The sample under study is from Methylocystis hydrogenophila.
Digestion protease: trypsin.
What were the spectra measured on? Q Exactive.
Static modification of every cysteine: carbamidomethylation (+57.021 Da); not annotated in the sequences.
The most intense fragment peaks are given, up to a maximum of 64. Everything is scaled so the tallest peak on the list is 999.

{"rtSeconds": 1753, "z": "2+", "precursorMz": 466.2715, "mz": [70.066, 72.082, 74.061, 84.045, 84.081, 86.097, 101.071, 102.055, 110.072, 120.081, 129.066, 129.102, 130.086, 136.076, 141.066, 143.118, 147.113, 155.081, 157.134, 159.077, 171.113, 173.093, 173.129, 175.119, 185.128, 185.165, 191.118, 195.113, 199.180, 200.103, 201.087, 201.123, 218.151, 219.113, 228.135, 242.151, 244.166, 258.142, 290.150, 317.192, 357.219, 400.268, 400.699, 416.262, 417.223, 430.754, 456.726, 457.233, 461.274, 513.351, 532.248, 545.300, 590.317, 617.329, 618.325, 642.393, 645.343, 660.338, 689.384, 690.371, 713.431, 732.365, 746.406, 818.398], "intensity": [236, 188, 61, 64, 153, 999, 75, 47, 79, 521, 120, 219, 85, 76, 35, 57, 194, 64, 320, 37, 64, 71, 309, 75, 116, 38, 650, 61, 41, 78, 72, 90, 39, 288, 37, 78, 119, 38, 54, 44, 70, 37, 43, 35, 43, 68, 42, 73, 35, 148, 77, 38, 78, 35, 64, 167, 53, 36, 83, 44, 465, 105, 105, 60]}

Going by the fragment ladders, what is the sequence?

Converting the precursor at m/z 466.2715 (2+) to neutral mass gives 930.528 Da.

Stepping through the y ions from the C-terminus, beginning from water plus a proton (19.018):
y1 147.113: +128.095 = K
y2 244.166: +97.053 = P
y3 400.268: +156.102 = R
y4 513.351: +113.083 = L/I
y5 642.393: +129.042 = E
y6 713.431: +71.038 = A
From the final y ion to the whole peptide (MH+): 218.10 = a gap that may be A + F (this step gives no order)

From the N-terminus, the b series, with one proton (1.007) as its origin:
b2 219.113: +218.106 = a gap that may be A + F (this step gives no order)
b3 290.150: +71.037 = A

Combined: [gap 218.106]AELRPK. These steps give only the mass of each gap. L is written for L/I.

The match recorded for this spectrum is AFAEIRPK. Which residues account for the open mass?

AF weighs 218.106, for the gap of 218.106.
Peptide mass: 930.529 Da (calculated).

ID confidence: 0.99
Peak identities: 147.113 y1 | 244.166 y2 | 400.268 y3 | 513.351 y4 | 642.393 y5 | 713.431 y6 | 357.219 y6^2 | 430.754 y7^2 | 219.113 b2 | 290.150 b3 | 129.102 y1-18 | 130.086 y1-17 | 191.118 a2 | 173.093 AE-28 internal | 201.087 AE internal | 70.066 P immonium | 84.045 E-18 immonium | 84.081 K-17 immonium | 86.097 L/I immonium | 102.055 E immonium | 120.081 F immonium